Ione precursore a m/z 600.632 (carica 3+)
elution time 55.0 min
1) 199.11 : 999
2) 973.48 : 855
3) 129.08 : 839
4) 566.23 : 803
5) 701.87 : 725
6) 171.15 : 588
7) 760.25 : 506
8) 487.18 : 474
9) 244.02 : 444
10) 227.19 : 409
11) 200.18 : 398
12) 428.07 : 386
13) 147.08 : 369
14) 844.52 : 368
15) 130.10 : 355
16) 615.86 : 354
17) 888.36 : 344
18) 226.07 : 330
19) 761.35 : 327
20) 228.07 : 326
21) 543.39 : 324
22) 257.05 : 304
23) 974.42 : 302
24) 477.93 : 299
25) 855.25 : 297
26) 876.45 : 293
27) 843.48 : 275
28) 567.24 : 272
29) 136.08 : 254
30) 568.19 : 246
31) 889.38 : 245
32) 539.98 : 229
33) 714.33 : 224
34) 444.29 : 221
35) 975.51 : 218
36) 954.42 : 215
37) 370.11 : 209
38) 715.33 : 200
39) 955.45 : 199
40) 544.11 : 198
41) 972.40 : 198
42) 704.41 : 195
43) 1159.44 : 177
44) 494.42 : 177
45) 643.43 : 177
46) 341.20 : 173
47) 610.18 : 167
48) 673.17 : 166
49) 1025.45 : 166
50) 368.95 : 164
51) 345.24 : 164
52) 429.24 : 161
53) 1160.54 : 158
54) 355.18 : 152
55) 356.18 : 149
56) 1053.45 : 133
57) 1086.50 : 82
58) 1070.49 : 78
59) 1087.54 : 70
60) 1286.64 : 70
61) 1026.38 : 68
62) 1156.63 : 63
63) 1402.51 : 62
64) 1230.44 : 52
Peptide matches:
* LGAGVGDAGDVQGHPFFR (0.99)
Modifications: none
Formula: C80H118N24O24
Monoisotopic mass: 1798.8751 Da
Ions assigned:
y4	566.23
y13(2+)	701.87
b2	171.15
y6	760.25
y11(2+)	615.86
y7	888.36
y4+i	567.24
y7+i	889.38
a5	370.11
y16(3+)	544.11
y10	1159.44
y8(2+)	494.42
y12(2+)	673.17
y10+i	1160.54
y13	1402.51
y11	1230.44

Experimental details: The sample was obtained from Xenopus laevis. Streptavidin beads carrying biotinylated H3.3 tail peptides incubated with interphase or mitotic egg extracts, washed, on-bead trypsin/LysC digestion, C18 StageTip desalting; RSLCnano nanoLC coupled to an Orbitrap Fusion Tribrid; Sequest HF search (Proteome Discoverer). Enzymatic digestion was performed using trypsin. Note that fragmentation was by HCD. MS2 resolution: low (0.5 m/z tolerance).